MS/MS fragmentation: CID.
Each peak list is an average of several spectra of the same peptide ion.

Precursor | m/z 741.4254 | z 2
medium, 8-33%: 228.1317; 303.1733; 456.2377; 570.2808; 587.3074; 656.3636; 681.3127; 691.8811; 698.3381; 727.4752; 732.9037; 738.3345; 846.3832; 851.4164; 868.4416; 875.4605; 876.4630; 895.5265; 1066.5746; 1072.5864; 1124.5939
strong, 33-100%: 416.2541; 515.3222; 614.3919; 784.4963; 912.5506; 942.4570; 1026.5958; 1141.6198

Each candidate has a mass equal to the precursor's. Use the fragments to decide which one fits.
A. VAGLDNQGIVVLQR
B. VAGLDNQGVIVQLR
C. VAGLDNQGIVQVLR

A, i.e. VAGLDNQGIVVLQR.

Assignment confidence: secure, 99%
Marked peaks:
y2	303.1733
y3	416.2541
y4	515.3222
y5	614.3919
y6	727.4752
y7	784.4963
y8	912.5506
y9	1026.5958
y10	1141.6198
y12 2+	656.3636
y13 2+	691.8811
b3	228.1317
b5	456.2377
b6	570.2808
b7	698.3381
b9	868.4416
b11	1066.5746
y8-NH3	895.5265
y10-NH3	1124.5939
b7-NH3	681.3127
b8-NH3	738.3345
b9-NH3	851.4164
p-NH3 2+	732.9037